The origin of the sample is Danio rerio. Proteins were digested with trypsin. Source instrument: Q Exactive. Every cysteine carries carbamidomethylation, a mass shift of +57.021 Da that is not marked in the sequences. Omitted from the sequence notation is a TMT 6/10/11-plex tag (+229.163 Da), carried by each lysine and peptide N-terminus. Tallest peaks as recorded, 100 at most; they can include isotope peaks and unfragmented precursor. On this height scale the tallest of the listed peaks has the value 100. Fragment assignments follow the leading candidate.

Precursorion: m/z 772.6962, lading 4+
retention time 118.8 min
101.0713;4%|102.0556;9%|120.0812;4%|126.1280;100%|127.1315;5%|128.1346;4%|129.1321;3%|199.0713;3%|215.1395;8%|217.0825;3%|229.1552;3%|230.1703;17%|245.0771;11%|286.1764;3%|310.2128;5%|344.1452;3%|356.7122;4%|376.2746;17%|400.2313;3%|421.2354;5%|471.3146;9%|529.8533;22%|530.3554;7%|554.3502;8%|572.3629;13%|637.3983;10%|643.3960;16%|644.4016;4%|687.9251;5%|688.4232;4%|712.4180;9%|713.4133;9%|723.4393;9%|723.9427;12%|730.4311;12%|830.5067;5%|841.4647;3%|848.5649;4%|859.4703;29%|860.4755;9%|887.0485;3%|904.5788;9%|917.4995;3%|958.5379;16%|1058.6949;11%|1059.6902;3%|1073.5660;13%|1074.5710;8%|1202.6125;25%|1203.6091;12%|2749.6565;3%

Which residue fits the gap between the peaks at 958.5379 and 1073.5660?
Difference 115.0281, in line with aspartate (D) (residue mass 115.0269).

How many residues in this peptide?
23 residues.

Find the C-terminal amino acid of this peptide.
It is lysine (K).

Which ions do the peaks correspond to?
376.2746 y1+ +K | 848.5649 y3+ +KD | 1058.6949 y5+ +PI | 529.8533 y5++ | 637.3983 y7++ +SQ | 687.9251 y8++ +T | 723.4393 y9++ +A | 830.5067 y11++ +TL | 887.0485 y12++ +L | 471.3146 b3+ +AGL | 572.3629 b4+ +T | 643.3960 b5+ +A | 730.4311 b6+ +S | 859.4703 b7+ +E | 958.5379 b8+ +V | 1073.5660 b9+ +D | 1202.6125 b10+ +E | 554.3502 b4-H2O+ | 712.4180 b6-H2O+ | 841.4647 b7-H2O+ | 199.0713 int SE-H2O | 215.1395 int LT | 217.0825 int SE | 245.0771 int DE | 286.1764 int LTA | 344.1452 int EVD | 101.0713 immonium Q | 102.0556 immonium E | 230.1703 cleaved tag | 126.1280 reporter | 127.1315 reporter | 128.1346 reporter | 129.1321 reporter | 530.3554 y5++ isotope | 644.4016 b5+ isotope | 688.4232 y8++ isotope | 723.9427 y9++ isotope | 860.4755 b7+ isotope | 1059.6902 y5+ isotope | 1074.5710 b9+ isotope | 1203.6091 b10+ isotope

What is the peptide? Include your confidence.
1) AGLTASEVDELLTLATSQPIKDK | 99%

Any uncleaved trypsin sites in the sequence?
After K21; 1 in total.

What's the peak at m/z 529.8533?
It is y5++ at m/z 529.8533: the last 5 residues (PIKDK), charge 2+.

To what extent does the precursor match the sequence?
The calculated m/z equals 772.6994; accordingly, the error equals -4.1 ppm.

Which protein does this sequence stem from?
Glutathione S-transferase kappa (gstk1, Q6DGU9), residues 148 to 170.